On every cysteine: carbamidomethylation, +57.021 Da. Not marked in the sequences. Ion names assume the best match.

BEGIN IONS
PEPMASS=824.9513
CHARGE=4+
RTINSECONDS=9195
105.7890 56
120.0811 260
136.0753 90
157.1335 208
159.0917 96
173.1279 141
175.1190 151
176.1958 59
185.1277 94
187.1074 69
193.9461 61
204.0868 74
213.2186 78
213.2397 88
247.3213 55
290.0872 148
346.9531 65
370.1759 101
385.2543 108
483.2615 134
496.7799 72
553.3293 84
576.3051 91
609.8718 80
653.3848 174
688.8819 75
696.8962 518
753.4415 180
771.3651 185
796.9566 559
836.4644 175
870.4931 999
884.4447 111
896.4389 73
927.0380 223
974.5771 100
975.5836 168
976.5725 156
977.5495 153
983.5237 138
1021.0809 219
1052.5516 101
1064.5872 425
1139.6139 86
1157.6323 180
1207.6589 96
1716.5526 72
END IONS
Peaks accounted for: y1 = 175.1190; y3 = 385.2543; y7 = 836.4644; y8^2+ = 496.7799; y9^2+ = 553.3293; y10^2+ = 609.8718; y11^2+ = 653.3848; y12^2+ = 696.8962; y13^2+ = 753.4415; y14^2+ = 796.9566; y15^2+ = 870.4931; y16^2+ = 927.0380; y17^2+ = 977.5495; y18^2+ = 1021.0809; y19^2+ = 1064.5872; y21^2+ = 1157.6323; b2 = 185.1277; b7 = 771.3651; b8 = 884.4447; b9 = 983.5237; b10-18 = 1052.5516; a2 = 157.1335; internal-VS = 187.1074; imm F = 120.0811; imm W = 159.0917
Best candidate: ALDGDWLLVSVSSTLFSLSSLLRPQPEPLR (0.99)
Elemental formula: C150H242N38O45
Calculated monoisotopic mass: 3295.7816 Da
Organism: Mus musculus
Observed mass: 3295.776 Da

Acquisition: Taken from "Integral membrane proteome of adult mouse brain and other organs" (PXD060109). The sample was sourced from Mus musculus. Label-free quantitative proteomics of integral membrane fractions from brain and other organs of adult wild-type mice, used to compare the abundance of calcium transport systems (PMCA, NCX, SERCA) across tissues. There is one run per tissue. The sample: genotype: wild type; material: spleen; extract: integral membrane fraction (carbonate-extracted); time: adult. Digestion enzyme: trypsin.